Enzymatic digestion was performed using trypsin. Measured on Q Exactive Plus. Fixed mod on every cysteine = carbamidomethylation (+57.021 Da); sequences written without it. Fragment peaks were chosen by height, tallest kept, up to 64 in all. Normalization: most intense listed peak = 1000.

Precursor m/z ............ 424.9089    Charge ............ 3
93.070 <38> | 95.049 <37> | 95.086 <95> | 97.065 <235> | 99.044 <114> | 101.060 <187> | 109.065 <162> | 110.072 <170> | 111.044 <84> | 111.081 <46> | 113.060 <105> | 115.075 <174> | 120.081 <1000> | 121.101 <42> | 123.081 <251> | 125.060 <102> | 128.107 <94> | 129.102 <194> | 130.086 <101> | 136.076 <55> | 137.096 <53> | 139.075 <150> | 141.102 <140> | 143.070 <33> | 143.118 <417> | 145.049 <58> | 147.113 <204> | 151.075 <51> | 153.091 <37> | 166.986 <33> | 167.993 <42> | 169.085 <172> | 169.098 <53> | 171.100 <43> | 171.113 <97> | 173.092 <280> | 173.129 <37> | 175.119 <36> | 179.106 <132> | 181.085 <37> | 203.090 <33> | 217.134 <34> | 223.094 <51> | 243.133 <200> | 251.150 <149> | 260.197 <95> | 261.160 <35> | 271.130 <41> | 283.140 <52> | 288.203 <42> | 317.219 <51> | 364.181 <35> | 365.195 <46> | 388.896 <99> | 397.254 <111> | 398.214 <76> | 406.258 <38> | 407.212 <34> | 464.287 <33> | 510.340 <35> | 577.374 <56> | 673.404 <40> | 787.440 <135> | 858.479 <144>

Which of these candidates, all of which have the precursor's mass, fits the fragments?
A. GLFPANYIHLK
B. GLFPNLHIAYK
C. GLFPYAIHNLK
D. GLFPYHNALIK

Candidate A. Matching the b and y ions to the spectrum gives 8 for A, 3 for B, 4 for C and 4 for D.

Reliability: 99%
Matched peaks: 110.072 immonium H, 120.081 immonium F, 129.102 y1-H2O, 130.086 y1-NH3, 136.076 immonium Y, 143.118 a2, 147.113 y1, 171.113 b2, 260.197 y2, 283.140 internal PAN, 397.254 y3, 510.340 y4, 673.404 y5, 787.440 y6, 858.479 y7